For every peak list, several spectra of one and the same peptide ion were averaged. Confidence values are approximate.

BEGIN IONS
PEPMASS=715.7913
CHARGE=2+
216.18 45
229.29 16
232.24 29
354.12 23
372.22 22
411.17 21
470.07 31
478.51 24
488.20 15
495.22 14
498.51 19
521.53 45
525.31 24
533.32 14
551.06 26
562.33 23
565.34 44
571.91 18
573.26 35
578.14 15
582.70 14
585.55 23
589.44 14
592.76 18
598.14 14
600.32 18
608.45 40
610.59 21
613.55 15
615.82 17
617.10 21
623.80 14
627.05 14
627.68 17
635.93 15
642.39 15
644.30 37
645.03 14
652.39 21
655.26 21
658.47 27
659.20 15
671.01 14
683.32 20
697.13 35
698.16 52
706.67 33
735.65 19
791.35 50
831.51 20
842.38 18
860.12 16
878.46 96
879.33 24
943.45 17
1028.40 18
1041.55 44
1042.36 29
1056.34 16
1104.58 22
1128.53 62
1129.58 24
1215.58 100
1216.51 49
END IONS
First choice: NTSSYSFC(+57.02)HDGR
Match confidence: 0.99
Formula: C58H83N19O22S
Matched intensity: 44%
Backbone bonds with an ion: 7 of 11
Protein match: Putative transposon gamma-delta 80.3 kDa protein (tnpX, Q00042)
Residues: 442-453
Taxon: Escherichia coli
Order not shown by the fragments: N1-T2, C8-D10, G11-R12
Peak labels: 232.24 y2, 644.30 y5, 791.35 y6, 878.46 y7, 1041.55 y8, 521.53 y8++, 1128.53 y9, 1215.58 y10, 608.45 y10++, 216.18 b2, 372.22 b4-H2O, 525.31 a5, 706.67 precursor-H2O++, 879.33 y7 isotope, 1042.36 y8 isotope, 1129.58 y9 isotope, 1216.51 y10 isotope

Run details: The sample material stems from Escherichia coli. Fragmentation mode: HCD. Fragments were measured at unit resolution, so match them within 0.5 m/z.